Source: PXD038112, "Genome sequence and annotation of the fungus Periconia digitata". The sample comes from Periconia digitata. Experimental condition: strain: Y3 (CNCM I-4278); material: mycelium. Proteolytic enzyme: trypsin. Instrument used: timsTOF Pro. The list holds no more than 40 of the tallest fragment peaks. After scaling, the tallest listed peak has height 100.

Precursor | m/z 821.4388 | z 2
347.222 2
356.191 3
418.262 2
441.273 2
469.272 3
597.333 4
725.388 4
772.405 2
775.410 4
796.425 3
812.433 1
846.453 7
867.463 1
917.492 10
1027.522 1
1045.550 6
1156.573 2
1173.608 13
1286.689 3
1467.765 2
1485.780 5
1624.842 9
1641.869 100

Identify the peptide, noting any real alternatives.
VGQAIQQAAEEVASLK - firm

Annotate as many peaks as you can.
y3+ 347.222, b4+ 356.191, y4+ 418.262, b5+ 469.272, b6+ 597.333, b7+ 725.388, y7+ 775.410, b8+ 796.425, precursor-H2O++ 812.433, y8+ 846.453, b9+ 867.463, y9+ 917.492, y10-H2O+ 1027.522, y10+ 1045.550, y11-NH3+ 1156.573, y11+ 1173.608, y12+ 1286.689, y14-H2O+ 1467.765, y14+ 1485.780, precursor+ 1641.869

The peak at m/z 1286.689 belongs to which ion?
The m/z 1286.689 peak is y12+, meaning the last 12 residues (IQQAAEEVASLK), charge 1+.

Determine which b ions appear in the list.
b4, b5, b6, b7, b8 and b9.

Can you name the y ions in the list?
y3, y4, y7, y8, y9, y10, y11, y12 and y14.